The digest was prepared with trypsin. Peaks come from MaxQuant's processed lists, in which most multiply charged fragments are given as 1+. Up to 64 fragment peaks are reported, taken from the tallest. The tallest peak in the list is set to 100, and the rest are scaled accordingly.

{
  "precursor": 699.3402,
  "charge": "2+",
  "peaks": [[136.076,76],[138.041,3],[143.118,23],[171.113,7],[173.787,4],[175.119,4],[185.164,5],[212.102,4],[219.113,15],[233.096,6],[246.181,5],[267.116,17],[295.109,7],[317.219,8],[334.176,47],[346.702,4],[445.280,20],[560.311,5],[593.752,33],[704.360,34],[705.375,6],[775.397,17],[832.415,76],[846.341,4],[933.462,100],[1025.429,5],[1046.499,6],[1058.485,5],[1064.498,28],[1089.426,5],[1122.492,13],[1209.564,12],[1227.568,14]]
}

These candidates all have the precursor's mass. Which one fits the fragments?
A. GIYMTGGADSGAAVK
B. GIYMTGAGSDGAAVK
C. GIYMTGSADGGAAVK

GIYMTGAGSDGAAVK, labeled B.

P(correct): 99%
Marked peaks: 246.181 y2+ +VK, 317.219 y3+ +A, 445.280 y5+ +GA, 560.311 y6+ +D, 704.360 y8+ +GS, 775.397 y9+ +A, 832.415 y10+ +G, 933.462 y11+ +T, 1064.498 y12+ +M, 1227.568 y13+ +Y, 171.113 b2+ +GI, 334.176 b3+ +Y, 1046.499 y12-H2O+, 1209.564 y13-H2O+, 143.118 a2+, 233.096 MT internal, 267.116 YM-CO internal, 295.109 YM internal, 136.076 imm(Y)